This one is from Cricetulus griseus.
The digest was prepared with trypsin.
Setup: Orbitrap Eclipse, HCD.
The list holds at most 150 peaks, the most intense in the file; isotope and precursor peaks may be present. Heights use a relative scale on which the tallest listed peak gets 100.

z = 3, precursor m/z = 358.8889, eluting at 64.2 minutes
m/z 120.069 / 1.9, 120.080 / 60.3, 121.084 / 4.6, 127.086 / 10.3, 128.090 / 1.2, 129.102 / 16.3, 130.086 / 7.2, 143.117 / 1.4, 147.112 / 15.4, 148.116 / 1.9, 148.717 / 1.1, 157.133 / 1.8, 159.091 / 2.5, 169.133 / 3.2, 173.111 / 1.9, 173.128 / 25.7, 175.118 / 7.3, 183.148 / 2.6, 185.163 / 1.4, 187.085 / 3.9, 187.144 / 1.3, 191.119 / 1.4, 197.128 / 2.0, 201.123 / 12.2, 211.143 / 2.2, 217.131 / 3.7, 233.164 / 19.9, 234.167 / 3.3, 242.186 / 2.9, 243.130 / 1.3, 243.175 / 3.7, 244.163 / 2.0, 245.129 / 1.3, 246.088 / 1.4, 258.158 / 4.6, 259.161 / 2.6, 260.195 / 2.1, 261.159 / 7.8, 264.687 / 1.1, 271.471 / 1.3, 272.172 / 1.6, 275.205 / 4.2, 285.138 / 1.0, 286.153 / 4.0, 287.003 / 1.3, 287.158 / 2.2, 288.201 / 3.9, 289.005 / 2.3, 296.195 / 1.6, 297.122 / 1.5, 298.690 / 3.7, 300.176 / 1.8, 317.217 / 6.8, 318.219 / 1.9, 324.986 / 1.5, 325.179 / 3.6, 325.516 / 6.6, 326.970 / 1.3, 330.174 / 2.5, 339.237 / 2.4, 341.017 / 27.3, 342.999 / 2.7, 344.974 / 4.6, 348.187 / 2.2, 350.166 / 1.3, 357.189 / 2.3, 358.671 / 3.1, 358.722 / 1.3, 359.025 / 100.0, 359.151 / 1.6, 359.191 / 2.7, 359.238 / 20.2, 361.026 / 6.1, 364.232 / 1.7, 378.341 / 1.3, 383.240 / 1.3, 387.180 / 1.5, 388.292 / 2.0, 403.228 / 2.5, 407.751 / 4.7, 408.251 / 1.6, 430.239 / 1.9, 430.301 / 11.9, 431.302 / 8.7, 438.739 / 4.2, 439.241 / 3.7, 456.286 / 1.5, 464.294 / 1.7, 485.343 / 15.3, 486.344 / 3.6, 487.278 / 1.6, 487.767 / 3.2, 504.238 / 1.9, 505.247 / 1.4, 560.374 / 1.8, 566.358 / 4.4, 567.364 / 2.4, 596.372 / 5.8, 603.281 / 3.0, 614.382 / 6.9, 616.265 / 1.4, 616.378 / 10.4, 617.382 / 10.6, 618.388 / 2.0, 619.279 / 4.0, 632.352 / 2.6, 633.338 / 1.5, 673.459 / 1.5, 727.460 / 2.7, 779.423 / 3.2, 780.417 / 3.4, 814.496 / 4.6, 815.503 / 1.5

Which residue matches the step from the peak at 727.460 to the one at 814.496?
The separation is 87.036, consistent with serine (S) at residue mass 87.032.

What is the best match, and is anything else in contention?
FLSLEPLKK, probability 0.99

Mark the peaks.
147.11 -> y1; 275.21 -> y2; 388.29 -> y3; 485.34 -> y4; 243.18 -> y4++; 614.38 -> y5; 727.46 -> y6; 364.23 -> y6++; 814.50 -> y7; 407.75 -> y7++; 272.17 -> y7+++; 464.29 -> y8++; 261.16 -> b2; 348.19 -> b3; 129.10 -> y1-H2O; 130.09 -> y1-NH3; 596.37 -> y5-H2O; 298.69 -> y5-H2O++; 330.17 -> b3-H2O; 233.16 -> a2; 339.24 -> int(PLK); 120.08 -> immonium F; 121.08 -> immonium F iso1; 148.12 -> y1 iso1; 234.17 -> a2 iso1; 408.25 -> y7++ iso1; 486.34 -> y4 iso1; 815.50 -> y7 iso1